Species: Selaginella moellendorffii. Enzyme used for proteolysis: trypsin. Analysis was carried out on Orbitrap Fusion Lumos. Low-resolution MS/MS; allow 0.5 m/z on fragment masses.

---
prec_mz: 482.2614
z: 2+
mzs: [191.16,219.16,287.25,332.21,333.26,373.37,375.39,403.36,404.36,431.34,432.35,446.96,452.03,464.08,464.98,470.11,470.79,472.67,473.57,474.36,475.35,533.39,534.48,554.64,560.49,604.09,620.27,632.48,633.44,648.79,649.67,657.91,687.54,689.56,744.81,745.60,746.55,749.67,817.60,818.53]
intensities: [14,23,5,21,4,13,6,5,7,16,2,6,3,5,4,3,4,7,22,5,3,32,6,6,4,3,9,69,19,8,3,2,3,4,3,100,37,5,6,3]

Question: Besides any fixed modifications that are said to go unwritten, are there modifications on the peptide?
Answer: Yes. The peptide carries the following: oxidation on M1.

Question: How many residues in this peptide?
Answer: Number of residues: 8.

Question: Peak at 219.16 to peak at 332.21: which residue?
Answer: It works out to 113.05, which fits leucine or isoleucine (L/I) (residue mass 113.08).

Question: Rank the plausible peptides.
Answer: M[+15.9949]ALDLEKK 98%

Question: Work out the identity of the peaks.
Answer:
404.36	y3
632.48	y5
745.60	y6
373.37	y6(2+)
219.16	b2
332.21	b3
560.49	b5
689.56	b6
817.60	b7
191.16	a2
473.57	p-H2O(2+)
633.44	y5 iso1
746.55	y6 iso1
818.53	b7 iso1